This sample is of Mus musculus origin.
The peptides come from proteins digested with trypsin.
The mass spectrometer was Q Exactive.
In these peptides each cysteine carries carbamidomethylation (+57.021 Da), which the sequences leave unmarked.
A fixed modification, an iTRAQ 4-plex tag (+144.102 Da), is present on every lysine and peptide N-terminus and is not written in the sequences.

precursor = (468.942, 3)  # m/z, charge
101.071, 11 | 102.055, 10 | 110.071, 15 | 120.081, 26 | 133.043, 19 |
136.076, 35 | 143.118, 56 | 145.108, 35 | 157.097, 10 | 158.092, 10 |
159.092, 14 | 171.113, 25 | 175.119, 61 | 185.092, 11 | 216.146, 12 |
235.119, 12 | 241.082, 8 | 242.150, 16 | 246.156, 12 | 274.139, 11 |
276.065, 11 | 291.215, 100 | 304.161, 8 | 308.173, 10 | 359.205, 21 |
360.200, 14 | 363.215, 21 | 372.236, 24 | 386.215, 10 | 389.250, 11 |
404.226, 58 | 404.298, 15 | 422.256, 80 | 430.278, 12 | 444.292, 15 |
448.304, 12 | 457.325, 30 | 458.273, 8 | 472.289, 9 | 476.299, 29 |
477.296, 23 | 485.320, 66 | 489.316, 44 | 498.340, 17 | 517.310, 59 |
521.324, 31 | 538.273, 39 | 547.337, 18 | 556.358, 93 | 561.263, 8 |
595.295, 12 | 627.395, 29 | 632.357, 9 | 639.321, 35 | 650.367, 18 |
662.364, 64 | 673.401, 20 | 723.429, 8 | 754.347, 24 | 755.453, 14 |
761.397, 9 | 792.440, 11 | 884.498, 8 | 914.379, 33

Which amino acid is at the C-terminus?
Lysine, written K.

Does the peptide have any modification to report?
No, none.

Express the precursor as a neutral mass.
1403.804 Da [(m/z − 1.00728) × 3].

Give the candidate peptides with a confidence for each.
IGGLAAQEVMK
Reliability: 0.99

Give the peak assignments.
101.071 = immonium Q | 102.055 = immonium E | 145.108 = cleaved tag | 242.150 = internal-GLA | 291.215 = y1 | 372.236 = b3 | 422.256 = y2 | 457.325 = a4 | 485.320 = b4 | 521.324 = y3 | 556.358 = b5 | 627.395 = b6 | 632.357 = y4-H2O | 650.367 = y4 | 755.453 = b7 | 761.397 = y5-NH3 | 884.498 = b8

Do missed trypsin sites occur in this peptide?
None.

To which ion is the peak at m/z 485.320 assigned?
The annotation at m/z 485.320 is b4, which stands for the first 4 residues (IGGL), charge 1+.

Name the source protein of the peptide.
Ubiquitin-like modifier-activating enzyme 1 (Uba1, Q02053), residues 401 to 411.

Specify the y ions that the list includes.
y1, y2, y3 and y4.